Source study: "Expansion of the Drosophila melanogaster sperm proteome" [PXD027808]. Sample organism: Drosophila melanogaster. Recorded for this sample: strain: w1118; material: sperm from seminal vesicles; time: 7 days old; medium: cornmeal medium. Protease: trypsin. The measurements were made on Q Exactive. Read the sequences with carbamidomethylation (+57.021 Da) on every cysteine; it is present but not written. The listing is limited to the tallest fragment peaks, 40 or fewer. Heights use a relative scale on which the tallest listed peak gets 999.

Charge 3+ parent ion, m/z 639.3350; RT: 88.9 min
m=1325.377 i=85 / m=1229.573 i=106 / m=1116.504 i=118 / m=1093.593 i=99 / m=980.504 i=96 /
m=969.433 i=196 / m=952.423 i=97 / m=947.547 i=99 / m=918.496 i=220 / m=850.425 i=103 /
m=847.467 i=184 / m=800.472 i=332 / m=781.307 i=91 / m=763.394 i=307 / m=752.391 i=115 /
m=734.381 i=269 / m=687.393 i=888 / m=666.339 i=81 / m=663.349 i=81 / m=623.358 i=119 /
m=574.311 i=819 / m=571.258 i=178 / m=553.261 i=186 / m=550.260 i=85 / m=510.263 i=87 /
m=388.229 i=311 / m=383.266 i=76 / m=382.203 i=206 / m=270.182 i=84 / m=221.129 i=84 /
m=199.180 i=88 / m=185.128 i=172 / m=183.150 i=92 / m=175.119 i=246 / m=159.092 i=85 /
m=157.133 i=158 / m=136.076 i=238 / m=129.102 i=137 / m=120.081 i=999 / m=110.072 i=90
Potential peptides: {"GVYHNPAETFLIWVNR": "high, 90%"}
Mods: none; Error: +4.7 ppm; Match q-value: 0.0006; Protein: arginine kinase (Argk3, Q9VF23); Measured neutral mass: 1914.983 Da
Assigned peaks:
m=1325.377 i=85 [?] / m=1229.573 i=106 [b11] / m=1116.504 i=118 [b10] / m=1093.593 i=99 [?] / m=980.504 i=96 [?] /
m=969.433 i=196 [b9] / m=952.423 i=97 [b9-NH3] / m=947.547 i=99 [y7] / m=918.496 i=220 [?] / m=850.425 i=103 [?] /
m=847.467 i=184 [?] / m=800.472 i=332 [y6] / m=781.307 i=91 [?] / m=763.394 i=307 [?] / m=752.391 i=115 [?] /
m=734.381 i=269 [?] / m=687.393 i=888 [y5] / m=666.339 i=81 [?] / m=663.349 i=81 [?] / m=623.358 i=119 [?] /
m=574.311 i=819 [y4] / m=571.258 i=178 [b5] / m=553.261 i=186 [b5-H2O] / m=550.260 i=85 [?] / m=510.263 i=87 [?] /
m=388.229 i=311 [y3] / m=383.266 i=76 [?] / m=382.203 i=206 [?] / m=270.182 i=84 [?] / m=221.129 i=84 [?] /
m=199.180 i=88 [?] / m=185.128 i=172 [?] / m=183.150 i=92 [?] / m=175.119 i=246 [y1] / m=159.092 i=85 [immonium W] /
m=157.133 i=158 [?] / m=136.076 i=238 [immonium Y] / m=129.102 i=137 [a2] / m=120.081 i=999 [immonium F] / m=110.072 i=90 [immonium H]